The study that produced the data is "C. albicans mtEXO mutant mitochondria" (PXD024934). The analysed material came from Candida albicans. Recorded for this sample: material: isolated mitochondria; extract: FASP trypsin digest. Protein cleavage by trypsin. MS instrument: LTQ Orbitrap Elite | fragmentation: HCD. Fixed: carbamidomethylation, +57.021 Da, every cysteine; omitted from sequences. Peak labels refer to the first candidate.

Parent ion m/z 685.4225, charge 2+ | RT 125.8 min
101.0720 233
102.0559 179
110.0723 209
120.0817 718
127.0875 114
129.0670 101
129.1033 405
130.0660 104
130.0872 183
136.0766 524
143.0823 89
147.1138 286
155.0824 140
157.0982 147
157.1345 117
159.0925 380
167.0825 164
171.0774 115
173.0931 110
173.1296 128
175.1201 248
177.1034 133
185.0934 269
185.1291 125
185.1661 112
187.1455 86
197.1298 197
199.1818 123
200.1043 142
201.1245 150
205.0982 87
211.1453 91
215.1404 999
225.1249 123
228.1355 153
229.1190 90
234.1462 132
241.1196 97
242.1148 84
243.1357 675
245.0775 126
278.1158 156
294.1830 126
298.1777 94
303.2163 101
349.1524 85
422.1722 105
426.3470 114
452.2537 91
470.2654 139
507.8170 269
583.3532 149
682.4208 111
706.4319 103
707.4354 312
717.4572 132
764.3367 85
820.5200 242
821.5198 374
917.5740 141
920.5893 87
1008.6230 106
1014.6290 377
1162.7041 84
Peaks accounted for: 147.1138 [y(1)] | 234.1462 [y(2)] | 717.4572 [y(7)] | 917.5740 [y(9)] | 1014.6290 [y(10)] | 507.8170 [y(10) 2+] | 243.1357 [b(2)] | 129.1033 [y(1)-H2O] | 130.0872 [y(1)-NH3] | 225.1249 [b(2)-H2O] | 102.0559 [a(1)] | 215.1404 [a(2)] | 298.1777 [int LPS] | 470.2654 [int PSLTA] | 583.3532 [int PSLTAI]
Match: EILPSLTAIVVSK
P(correct): 99%
Next best: none
Molecular formula: C63H112N14O19
Monoisotopic mass: 1368.8228 Da
Mass error: +5.6 ppm
Explained intensity: 35%
Source protein: Gcn1p (GCN1, A0A1D8PIR2)
Position in protein: 1708-1720
Residues whose order the peaks leave open: E1-I2, S5-L6, T7-V11